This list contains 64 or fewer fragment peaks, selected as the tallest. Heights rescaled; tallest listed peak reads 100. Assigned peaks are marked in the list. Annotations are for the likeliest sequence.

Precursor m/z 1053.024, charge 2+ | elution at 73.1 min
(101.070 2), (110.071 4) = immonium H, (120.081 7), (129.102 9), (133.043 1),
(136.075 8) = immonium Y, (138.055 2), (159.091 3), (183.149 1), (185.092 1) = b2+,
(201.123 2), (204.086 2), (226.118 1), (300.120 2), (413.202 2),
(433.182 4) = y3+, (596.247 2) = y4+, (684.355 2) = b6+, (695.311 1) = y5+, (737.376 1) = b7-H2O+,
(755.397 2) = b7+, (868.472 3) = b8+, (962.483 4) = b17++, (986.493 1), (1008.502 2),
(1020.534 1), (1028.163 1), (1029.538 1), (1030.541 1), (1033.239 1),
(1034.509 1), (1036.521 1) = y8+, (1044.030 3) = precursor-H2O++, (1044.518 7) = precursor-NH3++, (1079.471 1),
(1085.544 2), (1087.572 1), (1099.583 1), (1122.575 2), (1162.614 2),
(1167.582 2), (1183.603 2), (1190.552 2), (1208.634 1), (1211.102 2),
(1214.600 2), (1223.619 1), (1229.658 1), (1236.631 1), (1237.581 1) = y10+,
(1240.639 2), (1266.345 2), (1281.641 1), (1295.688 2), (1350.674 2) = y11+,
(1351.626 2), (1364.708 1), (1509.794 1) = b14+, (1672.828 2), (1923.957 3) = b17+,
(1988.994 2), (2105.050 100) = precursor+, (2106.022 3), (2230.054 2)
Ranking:
1. PSELEKALSNLIDVYHNY | 0.90
Mods: none | Monoisotopic mass: 2104.0477 Da | Bonds covered: 9 of 17 | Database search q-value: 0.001 | Taxon: Mus musculus | Measured neutral mass: 2104.033 Da | Order not fixed by the main ion series: P1-S2, E3-K6, S9-N10, L11-D13, H16-N17

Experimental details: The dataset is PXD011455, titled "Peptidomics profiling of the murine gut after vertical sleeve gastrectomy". Biological source: Mus musculus. The sample: extract: 80% acetonitrile supernatant, HLB solid phase extraction, reduced and alkylated peptides. Enzyme: none (no digestion step). Measured on Q Exactive.